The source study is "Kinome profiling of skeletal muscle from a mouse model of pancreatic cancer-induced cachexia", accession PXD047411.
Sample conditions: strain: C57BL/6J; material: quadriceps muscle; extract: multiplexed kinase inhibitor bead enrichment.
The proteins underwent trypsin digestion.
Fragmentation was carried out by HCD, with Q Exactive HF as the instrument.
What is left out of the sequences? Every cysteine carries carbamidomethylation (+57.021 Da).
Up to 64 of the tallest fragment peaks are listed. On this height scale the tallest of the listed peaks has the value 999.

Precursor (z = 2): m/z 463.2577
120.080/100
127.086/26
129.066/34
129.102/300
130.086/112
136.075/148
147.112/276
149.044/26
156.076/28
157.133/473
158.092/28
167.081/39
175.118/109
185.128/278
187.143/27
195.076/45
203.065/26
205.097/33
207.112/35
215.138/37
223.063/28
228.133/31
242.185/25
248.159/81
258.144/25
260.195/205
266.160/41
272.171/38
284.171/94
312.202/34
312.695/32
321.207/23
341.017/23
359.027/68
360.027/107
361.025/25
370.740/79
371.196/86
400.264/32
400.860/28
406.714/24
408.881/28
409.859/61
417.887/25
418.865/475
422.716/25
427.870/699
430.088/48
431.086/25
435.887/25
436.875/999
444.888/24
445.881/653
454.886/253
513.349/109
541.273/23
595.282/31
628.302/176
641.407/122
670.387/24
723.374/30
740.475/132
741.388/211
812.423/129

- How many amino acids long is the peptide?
  8 residues.

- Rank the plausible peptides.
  {"LALSQEHK": "99%"}

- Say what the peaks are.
  y1 = 147.112; y2 = 284.171; y4 = 541.273; y5 = 628.302; y6 = 741.388; y6²⁺ = 371.196; y7 = 812.423; y7²⁺ = 406.714; b2 = 185.128; y1-H2O = 129.102; y1-NH3 = 130.086; y2-H2O = 266.160; y6-H2O = 723.374; a2 = 157.133

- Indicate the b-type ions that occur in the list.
  b2.

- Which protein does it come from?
  Myomesin-1 (Myom1, Q62234), residues 1215 to 1222.